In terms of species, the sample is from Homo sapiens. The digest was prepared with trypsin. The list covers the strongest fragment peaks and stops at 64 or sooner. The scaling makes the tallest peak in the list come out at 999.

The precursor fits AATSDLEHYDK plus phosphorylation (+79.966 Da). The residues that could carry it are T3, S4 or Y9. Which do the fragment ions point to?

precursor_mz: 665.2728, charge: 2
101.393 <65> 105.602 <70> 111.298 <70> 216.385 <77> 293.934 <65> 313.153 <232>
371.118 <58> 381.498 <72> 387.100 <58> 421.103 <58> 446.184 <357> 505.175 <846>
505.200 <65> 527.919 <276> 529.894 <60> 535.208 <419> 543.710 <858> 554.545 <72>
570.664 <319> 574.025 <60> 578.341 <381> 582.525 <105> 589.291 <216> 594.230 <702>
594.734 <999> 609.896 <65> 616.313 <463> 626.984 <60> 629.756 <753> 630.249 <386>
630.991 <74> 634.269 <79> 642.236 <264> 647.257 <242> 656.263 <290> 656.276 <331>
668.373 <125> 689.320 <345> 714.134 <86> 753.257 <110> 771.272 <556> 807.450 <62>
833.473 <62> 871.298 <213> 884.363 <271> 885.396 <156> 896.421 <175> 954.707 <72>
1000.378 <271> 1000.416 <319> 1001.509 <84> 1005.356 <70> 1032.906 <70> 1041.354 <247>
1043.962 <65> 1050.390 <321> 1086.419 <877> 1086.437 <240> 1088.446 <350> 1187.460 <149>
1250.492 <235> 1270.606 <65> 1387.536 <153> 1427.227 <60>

Checked against b5 at 446.184, y3 at 505.175 and y5 at 771.272: Y9 fits, no fit for S4. Modification at Y9 explains y3 at 505.175, y8++ at 543.710 and y8 at 1086.419; modification at T3 does not. The peptide is AATSDLEHY(+79.97)DK; the site is Y9.

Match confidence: almost certain
Assignments: 505.175: y3; 642.236: y4; 771.272: y5; 884.363: y6; 1086.419: y8; 543.710: y8++; 1187.460: y9; 594.230: y9++; 629.756: y10++; 446.184: b5; 753.257: y5-H2O; 535.208: y8-NH3++; 313.153: b4-H2O; 1050.390: b9-H2O; 656.263: precursor-H2O++; 594.734: y9++ isotope